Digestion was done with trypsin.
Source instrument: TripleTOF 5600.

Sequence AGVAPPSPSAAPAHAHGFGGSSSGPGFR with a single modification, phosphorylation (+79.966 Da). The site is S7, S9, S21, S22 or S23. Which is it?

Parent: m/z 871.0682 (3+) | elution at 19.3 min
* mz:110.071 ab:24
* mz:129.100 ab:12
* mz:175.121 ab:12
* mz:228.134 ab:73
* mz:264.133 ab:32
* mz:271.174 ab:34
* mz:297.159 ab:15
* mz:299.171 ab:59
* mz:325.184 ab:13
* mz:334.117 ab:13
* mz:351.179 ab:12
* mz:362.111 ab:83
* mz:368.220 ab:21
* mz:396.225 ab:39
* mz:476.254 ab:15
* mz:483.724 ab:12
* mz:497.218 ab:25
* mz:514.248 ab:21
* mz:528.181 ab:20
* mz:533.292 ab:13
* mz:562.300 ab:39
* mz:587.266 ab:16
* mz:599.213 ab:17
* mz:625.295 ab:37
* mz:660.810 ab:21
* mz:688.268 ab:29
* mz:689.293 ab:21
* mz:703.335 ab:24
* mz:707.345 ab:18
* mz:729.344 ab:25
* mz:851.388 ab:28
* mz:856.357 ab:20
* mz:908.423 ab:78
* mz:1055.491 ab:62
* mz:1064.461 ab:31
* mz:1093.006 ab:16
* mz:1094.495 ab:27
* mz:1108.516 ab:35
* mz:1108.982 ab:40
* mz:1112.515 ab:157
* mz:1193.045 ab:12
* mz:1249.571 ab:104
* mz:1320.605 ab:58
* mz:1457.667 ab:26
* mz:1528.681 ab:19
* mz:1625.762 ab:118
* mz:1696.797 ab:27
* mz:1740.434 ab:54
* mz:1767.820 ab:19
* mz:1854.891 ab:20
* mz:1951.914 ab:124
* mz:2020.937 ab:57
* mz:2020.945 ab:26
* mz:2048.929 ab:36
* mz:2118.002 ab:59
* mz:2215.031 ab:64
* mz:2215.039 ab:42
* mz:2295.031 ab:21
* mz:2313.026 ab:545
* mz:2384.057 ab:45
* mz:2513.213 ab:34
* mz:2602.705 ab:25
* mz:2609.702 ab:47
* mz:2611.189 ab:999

The site is S7: AGVAPPS(ph)PSAAPAHAHGFGGSSSGPGFR. When tested against y20+ at 1854.891 and y21+ at 1951.914, the placement at S7 holds and the placement at S9 does not. It is S7, and not S21, that fits y12+ at 1112.515, y17+ at 1625.762 and y21+ at 1951.914. y12+ at 1112.515, y17+ at 1625.762 and y21+ at 1951.914: consistent with S7, not with S22.

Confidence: secure, 98%
Matched peaks: immonium H at 110.071; y1+ at 175.121; b3+ at 228.134; b4+ at 299.171; internal-GVAP at 325.184; internal-PPS(ph) at 362.111; b5+ at 396.225; y4+ at 476.254; y5+ at 533.292; b7-H3PO4+ at 562.300; y13++ at 625.295; y14++ at 660.810; y7+ at 707.345; y15++ at 729.344; y9+ at 851.388; y10+ at 908.423; y11+ at 1055.491; y12-H2O+ at 1094.495; y12+ at 1112.515; y13+ at 1249.571; y14+ at 1320.605; y15+ at 1457.667; y16+ at 1528.681; y17+ at 1625.762; y18+ at 1696.797; y19+ at 1767.820; y20+ at 1854.891; y21+ at 1951.914; y22-H3PO4+ at 2020.937; y23-H3PO4+ at 2118.002; y24-H3PO4+ at 2215.039; y24-H2O+ at 2295.031; y24+ at 2313.026; y25+ at 2384.057; precursor+ at 2611.189